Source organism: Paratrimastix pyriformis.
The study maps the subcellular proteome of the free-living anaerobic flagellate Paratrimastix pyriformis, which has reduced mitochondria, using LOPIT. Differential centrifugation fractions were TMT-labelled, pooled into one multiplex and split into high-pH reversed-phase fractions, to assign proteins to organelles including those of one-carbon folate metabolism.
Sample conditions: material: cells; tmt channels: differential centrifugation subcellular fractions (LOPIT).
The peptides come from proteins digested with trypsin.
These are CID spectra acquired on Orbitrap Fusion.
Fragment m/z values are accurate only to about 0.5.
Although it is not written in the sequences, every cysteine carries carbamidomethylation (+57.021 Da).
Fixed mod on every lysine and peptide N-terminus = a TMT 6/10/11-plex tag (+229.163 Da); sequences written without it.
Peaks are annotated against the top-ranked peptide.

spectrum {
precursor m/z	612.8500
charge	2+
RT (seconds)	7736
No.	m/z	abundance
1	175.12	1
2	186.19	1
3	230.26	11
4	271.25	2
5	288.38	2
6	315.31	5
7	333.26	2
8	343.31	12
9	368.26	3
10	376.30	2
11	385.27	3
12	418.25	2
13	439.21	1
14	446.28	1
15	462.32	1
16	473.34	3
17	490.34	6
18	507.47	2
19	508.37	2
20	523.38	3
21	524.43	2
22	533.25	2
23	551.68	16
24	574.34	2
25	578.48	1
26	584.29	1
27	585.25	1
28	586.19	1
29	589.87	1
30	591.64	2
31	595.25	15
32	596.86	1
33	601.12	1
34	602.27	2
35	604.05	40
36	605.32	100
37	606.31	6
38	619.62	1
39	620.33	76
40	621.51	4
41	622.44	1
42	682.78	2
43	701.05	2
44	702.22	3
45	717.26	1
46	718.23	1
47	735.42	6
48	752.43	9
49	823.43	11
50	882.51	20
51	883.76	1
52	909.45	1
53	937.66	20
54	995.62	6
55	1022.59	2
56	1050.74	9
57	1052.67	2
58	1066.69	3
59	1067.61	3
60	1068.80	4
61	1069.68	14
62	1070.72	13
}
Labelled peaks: a1 (315.31); b1 (343.31); y6 2+ (368.26); y3-NH3 (385.27); y4 (473.34); b2 (490.34); parent-H2O 2+ (604.05); b3 (605.32); b3 13C (606.31); y5 (620.33); y5 13C (621.51); y6 (735.42); b4 (752.43); b5 (823.43); y7 (882.51); b6 (937.66); b7 (1050.74)
Candidate: LFDFANLR
Confidence: confident, 99%
PTMs: only the fixed ones
Chemical formula: C55[13C]4H90N13[15N]O14
Monoisotopic mass: 1223.6865 Da
Cleavages seen: 7 of 7
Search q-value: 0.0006
Protein: Narbonolide/10-deoxymethynolide synthase PikA1 (PAPYR_8948, A0ABQ8U9J5)
Position in protein: 2758-2765
Cleavage: one end was not made by the enzyme
Order not fixed by the main ion series: none